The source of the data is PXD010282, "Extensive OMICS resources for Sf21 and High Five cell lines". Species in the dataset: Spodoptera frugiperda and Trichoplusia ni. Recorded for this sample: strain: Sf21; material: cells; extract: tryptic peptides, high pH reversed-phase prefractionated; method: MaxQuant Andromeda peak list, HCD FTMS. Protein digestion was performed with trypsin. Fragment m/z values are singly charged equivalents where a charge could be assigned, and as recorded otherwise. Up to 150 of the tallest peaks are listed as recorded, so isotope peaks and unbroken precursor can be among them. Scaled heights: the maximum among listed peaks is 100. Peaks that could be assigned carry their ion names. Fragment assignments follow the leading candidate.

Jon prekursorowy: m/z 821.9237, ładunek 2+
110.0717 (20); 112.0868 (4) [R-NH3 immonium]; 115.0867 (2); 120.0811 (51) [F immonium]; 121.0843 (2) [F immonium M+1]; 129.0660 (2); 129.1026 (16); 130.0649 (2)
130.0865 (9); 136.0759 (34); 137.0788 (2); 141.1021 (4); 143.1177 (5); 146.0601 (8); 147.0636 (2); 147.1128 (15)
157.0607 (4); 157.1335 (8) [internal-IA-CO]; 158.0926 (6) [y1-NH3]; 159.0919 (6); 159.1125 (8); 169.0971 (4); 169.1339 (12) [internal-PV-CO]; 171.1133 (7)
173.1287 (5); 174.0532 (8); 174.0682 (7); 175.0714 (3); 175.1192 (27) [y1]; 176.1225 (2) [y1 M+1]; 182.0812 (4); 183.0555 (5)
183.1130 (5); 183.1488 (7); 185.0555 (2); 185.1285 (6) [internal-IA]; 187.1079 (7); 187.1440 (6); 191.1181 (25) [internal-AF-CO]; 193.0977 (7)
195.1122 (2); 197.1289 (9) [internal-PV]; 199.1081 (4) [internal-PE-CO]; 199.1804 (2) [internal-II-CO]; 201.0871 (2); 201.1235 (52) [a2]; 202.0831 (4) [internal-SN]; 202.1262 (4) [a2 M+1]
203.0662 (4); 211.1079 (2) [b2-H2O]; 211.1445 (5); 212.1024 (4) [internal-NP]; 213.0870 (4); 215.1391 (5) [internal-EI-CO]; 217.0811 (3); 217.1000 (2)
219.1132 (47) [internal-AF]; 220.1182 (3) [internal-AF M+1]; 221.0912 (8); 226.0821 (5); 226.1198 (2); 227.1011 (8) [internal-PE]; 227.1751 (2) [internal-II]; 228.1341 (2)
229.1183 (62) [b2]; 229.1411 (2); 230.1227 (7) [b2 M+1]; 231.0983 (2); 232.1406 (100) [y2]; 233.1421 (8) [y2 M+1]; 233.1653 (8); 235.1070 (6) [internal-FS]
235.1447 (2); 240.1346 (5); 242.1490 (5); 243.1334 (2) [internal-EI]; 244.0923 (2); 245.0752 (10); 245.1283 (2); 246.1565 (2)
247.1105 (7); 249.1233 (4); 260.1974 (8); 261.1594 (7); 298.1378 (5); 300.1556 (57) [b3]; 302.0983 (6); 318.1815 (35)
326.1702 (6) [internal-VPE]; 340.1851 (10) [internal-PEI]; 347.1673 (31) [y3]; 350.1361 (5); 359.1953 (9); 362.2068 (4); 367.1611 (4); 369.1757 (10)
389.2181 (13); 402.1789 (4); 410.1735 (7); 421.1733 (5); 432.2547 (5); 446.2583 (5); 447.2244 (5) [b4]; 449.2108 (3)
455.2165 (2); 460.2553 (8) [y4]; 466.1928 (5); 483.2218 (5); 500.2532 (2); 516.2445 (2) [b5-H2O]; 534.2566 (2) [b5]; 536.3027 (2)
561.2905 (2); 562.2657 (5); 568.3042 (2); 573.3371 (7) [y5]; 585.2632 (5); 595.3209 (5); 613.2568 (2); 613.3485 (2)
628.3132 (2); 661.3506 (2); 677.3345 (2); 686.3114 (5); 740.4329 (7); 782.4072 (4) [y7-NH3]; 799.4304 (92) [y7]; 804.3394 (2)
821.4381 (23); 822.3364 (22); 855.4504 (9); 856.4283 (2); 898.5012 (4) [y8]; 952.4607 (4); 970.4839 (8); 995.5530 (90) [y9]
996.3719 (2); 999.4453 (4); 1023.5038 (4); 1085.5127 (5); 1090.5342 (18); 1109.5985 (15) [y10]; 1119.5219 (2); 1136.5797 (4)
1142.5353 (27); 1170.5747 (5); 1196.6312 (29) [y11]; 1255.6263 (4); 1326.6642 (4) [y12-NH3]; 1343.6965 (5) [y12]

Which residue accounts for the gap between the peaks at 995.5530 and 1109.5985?
The peaks are 114.0455 apart, matching asparagine (N) with residue mass 114.0429.

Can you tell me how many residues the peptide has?
It has 15 residues.

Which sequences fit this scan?
DIAFSNPVPEIIN(deam)GR, 99%

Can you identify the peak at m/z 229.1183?
You are looking at b2 at m/z 229.1183, which corresponds to the first 2 residues (DI), charge 1+.

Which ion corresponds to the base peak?
m/z 232.1406 represents y2, namely the last 2 residues (GR), charge 1+.